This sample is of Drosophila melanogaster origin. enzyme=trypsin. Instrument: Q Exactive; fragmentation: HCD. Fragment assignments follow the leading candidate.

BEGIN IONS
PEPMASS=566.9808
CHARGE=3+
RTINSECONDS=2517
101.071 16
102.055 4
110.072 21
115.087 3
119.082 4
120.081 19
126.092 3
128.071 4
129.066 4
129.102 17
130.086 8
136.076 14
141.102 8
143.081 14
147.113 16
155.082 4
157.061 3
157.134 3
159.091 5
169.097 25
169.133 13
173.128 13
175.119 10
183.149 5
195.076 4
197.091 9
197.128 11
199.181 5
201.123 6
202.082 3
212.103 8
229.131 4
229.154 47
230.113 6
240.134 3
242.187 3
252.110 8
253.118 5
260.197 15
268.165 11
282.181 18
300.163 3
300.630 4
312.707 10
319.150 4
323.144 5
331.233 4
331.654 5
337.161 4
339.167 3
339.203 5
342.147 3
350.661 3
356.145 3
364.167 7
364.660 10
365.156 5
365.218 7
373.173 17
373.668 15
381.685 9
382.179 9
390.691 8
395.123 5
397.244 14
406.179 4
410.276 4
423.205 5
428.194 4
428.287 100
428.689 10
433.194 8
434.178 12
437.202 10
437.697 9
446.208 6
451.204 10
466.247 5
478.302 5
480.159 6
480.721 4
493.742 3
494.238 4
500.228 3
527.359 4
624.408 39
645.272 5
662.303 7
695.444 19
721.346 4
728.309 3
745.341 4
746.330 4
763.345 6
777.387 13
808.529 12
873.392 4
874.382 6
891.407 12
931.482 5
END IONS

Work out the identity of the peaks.
| m/z | ion |
|---|---|
| 147.113 | y1+ +K |
| 260.197 | y2+ +L |
| 331.233 | y3+ +A |
| 428.287 | y4+ +P |
| 527.359 | y5+ +V |
| 624.408 | y6+ +P |
| 312.707 | y6++ |
| 695.444 | y7+ +A |
| 808.529 | y8+ +L |
| 337.161 | b3+ +QAH |
| 451.204 | b4+ +N |
| 662.303 | b6+ +PN |
| 331.654 | b6++ |
| 763.345 | b7+ +T |
| 382.179 | b7++ |
| 891.407 | b8+ +Q |
| 446.208 | b8++ |
| 129.102 | y1-H2O+ |
| 130.086 | y1-NH3+ |
| 242.187 | y2-H2O+ |
| 410.276 | y4-H2O+ |
| 319.150 | b3-H2O+ |
| 433.194 | b4-H2O+ |
| 434.178 | b4-NH3+ |
| 645.272 | b6-NH3+ |
| 323.144 | b6-NH3++ |
| 745.341 | b7-H2O+ |
| 373.173 | b7-H2O++ |
| 373.668 | b7-NH3++ |
| 873.392 | b8-H2O+ |
| 874.382 | b8-NH3+ |
| 437.202 | b8-H2O++ |
| 437.697 | b8-NH3++ |
| 493.742 | b9-H2O++ |
| 494.238 | b9-NH3++ |
| 101.071 | a1+ |
| 141.102 | internal AP-CO |
| 169.097 | internal AP |
| 169.133 | internal PV-CO |
| 197.128 | internal PV |
| 212.103 | internal NP |
| 230.113 | internal TQ |
| 252.110 | internal HN |
| 268.165 | internal APV |
| 282.181 | internal LAP |
| 365.218 | internal APVP |
| 478.302 | internal PVPAL |
| 110.072 | immonium H |

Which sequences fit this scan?
QAHNPNTQLAPVPALK - 99%

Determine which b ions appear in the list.
b3, b4, b6, b7 and b8.

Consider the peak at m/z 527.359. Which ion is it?
At m/z 527.359: y5+, corresponding to the last 5 residues (VPALK), charge 1+.

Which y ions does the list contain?
y1, y2, y3, y4, y5, y6, y7 and y8.

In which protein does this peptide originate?
RH13835p (Dmel\CG5746, Q8IGI0), residues 259 to 274.